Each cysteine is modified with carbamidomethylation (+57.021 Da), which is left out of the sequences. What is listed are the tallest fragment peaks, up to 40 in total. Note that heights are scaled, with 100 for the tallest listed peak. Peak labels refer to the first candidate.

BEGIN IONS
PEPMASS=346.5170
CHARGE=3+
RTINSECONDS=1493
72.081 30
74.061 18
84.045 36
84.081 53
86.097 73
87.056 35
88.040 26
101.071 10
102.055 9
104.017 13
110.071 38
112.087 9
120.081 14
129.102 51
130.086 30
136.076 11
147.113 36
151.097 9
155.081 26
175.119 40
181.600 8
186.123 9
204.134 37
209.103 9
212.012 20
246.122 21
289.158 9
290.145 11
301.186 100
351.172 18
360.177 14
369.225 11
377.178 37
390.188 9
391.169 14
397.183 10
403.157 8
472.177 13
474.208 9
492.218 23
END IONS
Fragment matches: 147.113: y1+; 74.061: y1++; 204.134: y2+; 301.186: y3+; 151.097: y3++; 129.102: y1-H2O+; 130.086: y1-NH3+; 186.123: y2-H2O+; 390.188: b4-H2O+; 391.169: b4-NH3+; 492.218: b5-NH3+; 246.122: b5-H2O++; 360.177: b7-H2O++; 101.071: a1+; 155.081: int PG; 209.103: int AH; 84.045: Imm-Q-NH3; 84.081: Imm-K-NH3; 86.097: Imm-L/I; 88.040: Imm-D; 110.071: Imm-H
ID: QAAHTLDPGK
Confidence: 90%
Calculated monoisotopic mass: 1036.5302 Da
Bond coverage: 3 of 9
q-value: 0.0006
From protein: Smoothelin (Smtn, Q921U8)
Protein positions: 148-157
Species: Mus musculus
Neutral mass: 1036.529 Da

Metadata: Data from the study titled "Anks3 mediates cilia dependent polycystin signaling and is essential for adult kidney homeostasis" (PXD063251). The sample analysed here came from Mus musculus. Recorded for this sample: strain: Pkd1 flox/flox; Pax8rtTA; TetOCre; material: primary kidney cell culture; extract: anti-Anks3 immunoprecipitate, 75 kDa gel band. Digestion enzyme: trypsin. Data acquired on Q Exactive Plus.